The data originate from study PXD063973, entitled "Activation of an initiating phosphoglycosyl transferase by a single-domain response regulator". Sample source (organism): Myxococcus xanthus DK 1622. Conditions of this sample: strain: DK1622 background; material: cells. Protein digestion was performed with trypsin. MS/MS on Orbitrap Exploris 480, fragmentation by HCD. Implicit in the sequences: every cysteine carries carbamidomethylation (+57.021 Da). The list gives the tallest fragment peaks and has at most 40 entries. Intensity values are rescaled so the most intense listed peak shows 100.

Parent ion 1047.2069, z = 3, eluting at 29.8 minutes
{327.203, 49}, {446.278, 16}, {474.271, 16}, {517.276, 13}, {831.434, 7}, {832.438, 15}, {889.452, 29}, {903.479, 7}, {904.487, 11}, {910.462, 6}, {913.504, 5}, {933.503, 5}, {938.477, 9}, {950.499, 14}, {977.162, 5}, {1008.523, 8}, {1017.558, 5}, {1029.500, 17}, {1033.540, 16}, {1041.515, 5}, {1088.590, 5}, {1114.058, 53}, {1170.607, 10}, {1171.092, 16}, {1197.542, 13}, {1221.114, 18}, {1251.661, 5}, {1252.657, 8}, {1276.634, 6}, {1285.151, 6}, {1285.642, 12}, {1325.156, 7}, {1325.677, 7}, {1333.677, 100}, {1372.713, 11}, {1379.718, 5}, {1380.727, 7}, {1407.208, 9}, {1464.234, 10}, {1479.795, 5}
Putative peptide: LVNFPQTLPDDERLEPELPPVHEAVER (probable)
Modifications: none; Matched intensity: 66%; Organism: Myxococcus xanthus; Measured neutral mass: 3138.599 Da
Ions assigned:
{327.203, 49} b(3), {446.278, 16} a(4), {474.271, 16} b(4), {517.276, 13} y(9)(2+), {831.434, 7} n/a, {832.438, 15} n/a, {889.452, 29} n/a, {903.479, 7} n/a, {904.487, 11} n/a, {910.462, 6} n/a, {913.504, 5} b(8), {933.503, 5} n/a, {938.477, 9} y(24)(3+), {950.499, 14} y(16)(2+), {977.162, 5} n/a, {1008.523, 8} n/a, {1017.558, 5} n/a, {1029.500, 17} n/a, {1033.540, 16} y(9), {1041.515, 5} n/a, {1088.590, 5} n/a, {1114.058, 53} y(19)(2+), {1170.607, 10} y(20)(2+), {1171.092, 16} n/a, {1197.542, 13} n/a, {1221.114, 18} y(21)(2+), {1251.661, 5} n/a, {1252.657, 8} n/a, {1276.634, 6} y(22)-NH3(2+), {1285.151, 6} y(22)(2+), {1285.642, 12} y(22)(2+) isotope, {1325.156, 7} b(23)-NH3(2+), {1325.677, 7} n/a, {1333.677, 100} b(23)(2+), {1372.713, 11} y(12), {1379.718, 5} n/a, {1380.727, 7} n/a, {1407.208, 9} y(24)(2+), {1464.234, 10} y(25)(2+), {1479.795, 5} n/a